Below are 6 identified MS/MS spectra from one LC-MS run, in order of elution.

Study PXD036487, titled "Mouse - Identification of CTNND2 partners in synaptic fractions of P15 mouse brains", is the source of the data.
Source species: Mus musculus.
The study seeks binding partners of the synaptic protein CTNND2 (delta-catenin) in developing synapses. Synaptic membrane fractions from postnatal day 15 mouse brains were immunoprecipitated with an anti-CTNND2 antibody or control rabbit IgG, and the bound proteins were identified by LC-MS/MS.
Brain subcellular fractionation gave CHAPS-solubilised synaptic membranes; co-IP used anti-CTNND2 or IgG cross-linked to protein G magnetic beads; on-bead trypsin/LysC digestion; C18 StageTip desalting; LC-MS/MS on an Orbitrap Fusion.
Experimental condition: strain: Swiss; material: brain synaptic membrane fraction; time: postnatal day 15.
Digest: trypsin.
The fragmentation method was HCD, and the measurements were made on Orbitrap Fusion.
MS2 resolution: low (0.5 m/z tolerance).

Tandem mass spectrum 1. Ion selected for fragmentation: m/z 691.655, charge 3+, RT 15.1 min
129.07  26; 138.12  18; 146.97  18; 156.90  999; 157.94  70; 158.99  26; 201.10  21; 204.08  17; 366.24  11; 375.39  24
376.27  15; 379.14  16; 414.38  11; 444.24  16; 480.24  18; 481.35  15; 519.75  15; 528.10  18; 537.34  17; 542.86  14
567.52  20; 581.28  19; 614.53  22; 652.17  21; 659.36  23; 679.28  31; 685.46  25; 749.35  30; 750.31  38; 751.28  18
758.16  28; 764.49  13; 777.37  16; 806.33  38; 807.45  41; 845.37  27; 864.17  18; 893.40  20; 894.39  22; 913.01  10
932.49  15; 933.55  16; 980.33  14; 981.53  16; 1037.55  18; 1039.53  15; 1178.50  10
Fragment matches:
* 156.90 = y1-H2O
* 375.39 = y7++
* 685.46 = y15++
* 749.35 = y7
* 806.33 = y8
* 845.37 = b9
* 893.40 = y9
Candidate sequences:
1) SRAELGSGSSTGSSGPATTTCR picked at isotope +3	99%

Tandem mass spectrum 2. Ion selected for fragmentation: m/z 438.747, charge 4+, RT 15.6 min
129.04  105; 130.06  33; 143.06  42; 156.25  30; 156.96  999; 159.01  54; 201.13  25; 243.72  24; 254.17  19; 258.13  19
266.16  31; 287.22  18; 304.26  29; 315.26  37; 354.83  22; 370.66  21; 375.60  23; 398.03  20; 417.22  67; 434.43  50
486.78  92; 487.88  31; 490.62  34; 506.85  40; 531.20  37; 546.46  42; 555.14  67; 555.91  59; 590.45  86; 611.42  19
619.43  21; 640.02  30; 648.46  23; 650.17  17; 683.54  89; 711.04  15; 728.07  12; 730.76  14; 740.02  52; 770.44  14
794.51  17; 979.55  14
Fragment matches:
* 129.04 = y1-H2O
* 159.01 = b2
* 201.13 = y2-NH3
* 315.26 = y3
* 490.62 = y9++
* 555.14 = y10++
* 590.45 = y11++ or y5-H2O
* 640.02 = y12++
* 683.54 = y13++
* 740.02 = y14++
* 979.55 = y9
Candidate sequences:
1) TGLLSVAEGKEGRHPAK picked at isotope +2	99%

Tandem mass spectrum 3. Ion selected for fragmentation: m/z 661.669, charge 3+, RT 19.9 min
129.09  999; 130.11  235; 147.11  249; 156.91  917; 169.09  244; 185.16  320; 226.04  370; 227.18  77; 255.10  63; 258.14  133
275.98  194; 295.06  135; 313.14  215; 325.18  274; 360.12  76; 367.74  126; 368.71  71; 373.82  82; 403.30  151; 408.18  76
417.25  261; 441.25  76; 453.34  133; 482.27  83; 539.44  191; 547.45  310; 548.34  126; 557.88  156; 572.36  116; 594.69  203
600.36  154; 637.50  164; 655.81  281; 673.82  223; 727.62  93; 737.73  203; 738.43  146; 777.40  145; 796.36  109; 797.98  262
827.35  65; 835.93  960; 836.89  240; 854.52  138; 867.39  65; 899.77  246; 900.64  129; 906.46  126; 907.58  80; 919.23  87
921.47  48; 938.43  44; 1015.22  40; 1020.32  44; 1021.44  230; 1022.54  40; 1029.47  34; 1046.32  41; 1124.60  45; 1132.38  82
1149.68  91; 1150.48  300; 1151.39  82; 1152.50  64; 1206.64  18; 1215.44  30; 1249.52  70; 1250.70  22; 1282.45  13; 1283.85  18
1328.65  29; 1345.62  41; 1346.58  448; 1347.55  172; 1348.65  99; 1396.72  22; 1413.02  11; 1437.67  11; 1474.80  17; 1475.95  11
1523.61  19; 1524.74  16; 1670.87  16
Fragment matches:
* 129.09 = y1-H2O
* 147.11 = y1
* 156.91 = b3++ or a2
* 185.16 = b2
* 255.10 = b5++
* 258.14 = y2-H2O
* 313.14 = b3
* 360.12 = b10+++
* 367.74 = b7++
* 417.25 = b8++
* 441.25 = b12+++
* 482.27 = b9++
* 539.44 = b10++
* 547.45 = y5
* 548.34 = y5 isotope
* 557.88 = y15+++
* 600.36 = y16+++
* 637.50 = b6
* 655.81 = precursor-H2O+++
* 673.82 = y12++
* 737.73 = y13++
* 777.40 = y7
* 797.98 = b15++
* 835.93 = y15++
* 854.52 = b16++
* 899.77 = y16++
* 906.46 = y8
* 907.58 = y8 isotope
* 919.23 = b17++
* 1021.44 = y9
* 1022.54 = y9 isotope
* 1150.48 = y10
* 1151.39 = y10 isotope
* 1206.64 = b11
* 1249.52 = y11
* 1250.70 = y11 isotope
* 1328.65 = y12-H2O
* 1346.58 = y12
* 1347.55 = y12 isotope
* 1474.80 = y13
* 1475.95 = y13 isotope
* 1670.87 = y15
Candidate sequences:
1) SPKPVKPVEDEDDTGLQ(deam)K	99%

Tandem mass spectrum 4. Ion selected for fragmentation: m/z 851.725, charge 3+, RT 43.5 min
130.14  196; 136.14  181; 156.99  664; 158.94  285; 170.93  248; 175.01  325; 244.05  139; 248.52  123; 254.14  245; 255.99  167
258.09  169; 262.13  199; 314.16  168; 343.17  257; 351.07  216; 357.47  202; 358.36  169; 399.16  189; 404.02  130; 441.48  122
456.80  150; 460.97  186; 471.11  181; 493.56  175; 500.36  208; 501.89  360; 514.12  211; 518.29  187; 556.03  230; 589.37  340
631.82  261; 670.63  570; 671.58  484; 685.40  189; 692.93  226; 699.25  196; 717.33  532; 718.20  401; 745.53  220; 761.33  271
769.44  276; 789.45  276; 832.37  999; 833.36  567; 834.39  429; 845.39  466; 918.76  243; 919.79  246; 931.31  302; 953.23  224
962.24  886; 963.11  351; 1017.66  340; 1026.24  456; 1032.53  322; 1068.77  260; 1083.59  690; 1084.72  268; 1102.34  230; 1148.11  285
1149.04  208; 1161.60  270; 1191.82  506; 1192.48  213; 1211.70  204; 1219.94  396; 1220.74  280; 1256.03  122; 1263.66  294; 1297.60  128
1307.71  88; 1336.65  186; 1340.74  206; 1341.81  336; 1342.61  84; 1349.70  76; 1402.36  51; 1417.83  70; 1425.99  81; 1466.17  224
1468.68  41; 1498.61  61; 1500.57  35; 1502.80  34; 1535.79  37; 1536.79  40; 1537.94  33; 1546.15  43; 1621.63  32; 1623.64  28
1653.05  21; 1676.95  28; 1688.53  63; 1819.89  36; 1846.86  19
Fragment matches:
* 156.99 = y1-H2O
* 158.94 = W immonium
* 170.93 = b2
* 175.01 = y1
* 244.05 = y2-H2O
* 258.09 = b3
* 262.13 = y2
* 404.02 = y4
* 500.36 = y5-H2O or b10-H2O++
* 518.29 = y5
* 589.37 = y6
* 631.82 = y12++
* 699.25 = b7-H2O or y7-H2O
* 717.33 = y7 or b7
* 761.33 = b14++
* 832.37 = y8
* 833.36 = y8 isotope
* 845.39 = precursor-H2O+++
* 918.76 = y17++ or b17++
* 931.31 = y9
* 962.24 = y18++
* 1026.24 = y19++
* 1032.53 = y10
* 1083.59 = y20++
* 1148.11 = y21++
* 1161.60 = y11
* 1191.82 = y22++
* 1219.94 = y23++
* 1502.80 = b14-H2O
* 1535.79 = y14
* 1536.79 = y14 isotope
* 1621.63 = b15
Candidate sequences:
1) LGSEDQSSGRSWTETVDQANAASR picked at isotope +1	99%

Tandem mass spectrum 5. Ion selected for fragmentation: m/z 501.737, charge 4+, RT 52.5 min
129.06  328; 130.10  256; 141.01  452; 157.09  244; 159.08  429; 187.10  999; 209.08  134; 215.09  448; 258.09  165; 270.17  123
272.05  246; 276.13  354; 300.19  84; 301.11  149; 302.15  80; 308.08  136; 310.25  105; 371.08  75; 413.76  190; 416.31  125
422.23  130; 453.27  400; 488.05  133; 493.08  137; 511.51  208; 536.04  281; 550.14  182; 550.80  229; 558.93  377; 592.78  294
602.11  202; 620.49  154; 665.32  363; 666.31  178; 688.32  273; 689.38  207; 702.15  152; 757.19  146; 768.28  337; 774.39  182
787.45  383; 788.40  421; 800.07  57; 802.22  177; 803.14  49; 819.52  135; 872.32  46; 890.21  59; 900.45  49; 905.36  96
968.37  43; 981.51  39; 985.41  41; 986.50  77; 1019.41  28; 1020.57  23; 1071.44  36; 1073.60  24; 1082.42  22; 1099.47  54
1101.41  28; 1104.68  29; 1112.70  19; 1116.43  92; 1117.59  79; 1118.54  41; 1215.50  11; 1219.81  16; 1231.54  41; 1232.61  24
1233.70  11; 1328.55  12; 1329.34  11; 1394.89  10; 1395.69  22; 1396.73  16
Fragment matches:
* 157.09 = y1-H2O
* 159.08 = W immonium
* 258.09 = y2-H2O
* 272.05 = a2
* 276.13 = y2
* 300.19 = b2
* 453.27 = y7++
* 493.08 = b8++
* 511.51 = y12+++
* 558.93 = y9++
* 665.32 = y5
* 666.31 = y5 isotope
* 768.28 = y6
* 800.07 = b13++
* 802.22 = y13++
* 905.36 = y7
* 1019.41 = y8
* 1020.57 = y8 isotope
* 1099.47 = y9-NH3
* 1116.43 = y9
* 1117.59 = y9 isotope
* 1231.54 = y10
* 1232.61 = y10 isotope
Candidate sequences:
1) IWTAHYDPNHCFIETR picked at isotope +1	98%

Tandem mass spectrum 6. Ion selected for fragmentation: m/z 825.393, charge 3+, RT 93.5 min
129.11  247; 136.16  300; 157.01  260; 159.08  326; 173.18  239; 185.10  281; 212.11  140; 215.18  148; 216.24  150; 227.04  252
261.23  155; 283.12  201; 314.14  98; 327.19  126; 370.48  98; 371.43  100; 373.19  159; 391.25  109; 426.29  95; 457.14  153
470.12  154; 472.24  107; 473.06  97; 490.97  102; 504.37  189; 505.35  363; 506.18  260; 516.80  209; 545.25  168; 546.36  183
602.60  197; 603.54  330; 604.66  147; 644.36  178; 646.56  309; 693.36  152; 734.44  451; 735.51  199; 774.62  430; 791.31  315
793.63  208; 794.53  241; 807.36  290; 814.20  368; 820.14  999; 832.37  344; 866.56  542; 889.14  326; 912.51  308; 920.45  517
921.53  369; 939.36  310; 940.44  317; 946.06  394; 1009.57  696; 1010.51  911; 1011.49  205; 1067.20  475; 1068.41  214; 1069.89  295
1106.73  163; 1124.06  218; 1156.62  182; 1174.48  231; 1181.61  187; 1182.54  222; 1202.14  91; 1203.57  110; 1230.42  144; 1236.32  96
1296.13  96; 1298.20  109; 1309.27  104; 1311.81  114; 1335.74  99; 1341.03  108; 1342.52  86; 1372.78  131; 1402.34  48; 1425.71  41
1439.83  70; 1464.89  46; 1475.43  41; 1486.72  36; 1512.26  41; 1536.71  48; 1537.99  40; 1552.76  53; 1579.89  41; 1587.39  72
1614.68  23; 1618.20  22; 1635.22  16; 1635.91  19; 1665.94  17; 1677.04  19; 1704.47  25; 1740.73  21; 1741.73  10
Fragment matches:
* 136.16 = b2++
* 157.01 = y1-H2O
* 159.08 = W immonium
* 373.19 = y3
* 504.37 = y4
* 546.36 = b4
* 603.54 = y5
* 604.66 = y5 isotope
* 646.56 = b10++
* 693.36 = b5
* 734.44 = y6
* 735.51 = y6 isotope
* 807.36 = b6
* 920.45 = y7
* 921.53 = y7 isotope
* 1181.61 = y9
* 1439.83 = y11
* 1536.71 = y12
* 1552.76 = b12
* 1665.94 = y13
Candidate sequences:
1) NRQFFNEPEENFWMVMVVR picked at isotope +2	99%